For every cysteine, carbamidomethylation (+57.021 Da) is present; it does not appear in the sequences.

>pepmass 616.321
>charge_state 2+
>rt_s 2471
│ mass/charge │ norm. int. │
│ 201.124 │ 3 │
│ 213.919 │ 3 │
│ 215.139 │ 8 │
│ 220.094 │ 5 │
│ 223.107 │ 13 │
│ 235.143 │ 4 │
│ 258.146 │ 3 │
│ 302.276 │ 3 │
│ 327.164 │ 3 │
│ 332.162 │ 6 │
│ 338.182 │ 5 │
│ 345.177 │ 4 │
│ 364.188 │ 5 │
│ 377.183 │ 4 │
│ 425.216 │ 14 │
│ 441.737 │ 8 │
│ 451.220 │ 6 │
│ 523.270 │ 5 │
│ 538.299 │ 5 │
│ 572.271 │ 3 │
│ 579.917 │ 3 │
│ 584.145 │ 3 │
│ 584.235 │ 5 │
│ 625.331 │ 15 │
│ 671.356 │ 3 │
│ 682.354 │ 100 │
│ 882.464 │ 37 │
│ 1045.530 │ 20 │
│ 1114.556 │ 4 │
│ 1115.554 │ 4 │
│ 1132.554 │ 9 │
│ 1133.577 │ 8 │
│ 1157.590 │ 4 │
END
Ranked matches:
1) VSYK[+72.0211]GSISYR (0.90)
Matched intensity: 78%; Taxon: Homo sapiens; Neutral mass: 1230.627 Da
Annotated peaks:
- internal-SI, 201.124
- internal-K[+72.0211]G, 258.146
- internal-K[+72.0211]GS-H2O, 327.164
- b(3)-H2O, 332.162
- y(2), 338.182
- internal-K[+72.0211]GS, 345.177
- internal-YK[+72.0211], 364.188
- y(3), 425.216
- y(7)^2+, 441.737
- internal-SYK[+72.0211], 451.220
- y(8)^2+, 523.270
- y(4), 538.299
- y(5), 625.331
- y(6), 682.354
- y(7), 882.464
- y(8), 1045.530
- y(9)-H2O, 1114.556
- y(9)-H2O iso1, 1115.554
- y(9), 1132.554

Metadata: The sample derives from Homo sapiens. Sample details: strain: HepG2; material: cells; health: hepatoblastoma; genotype: SIRT1 knockout; extract: lysine lactylation peptide enrichment (pan anti-Kla). Digestion enzyme: trypsin. Fragmentation: HCD; instrument: Q Exactive HF.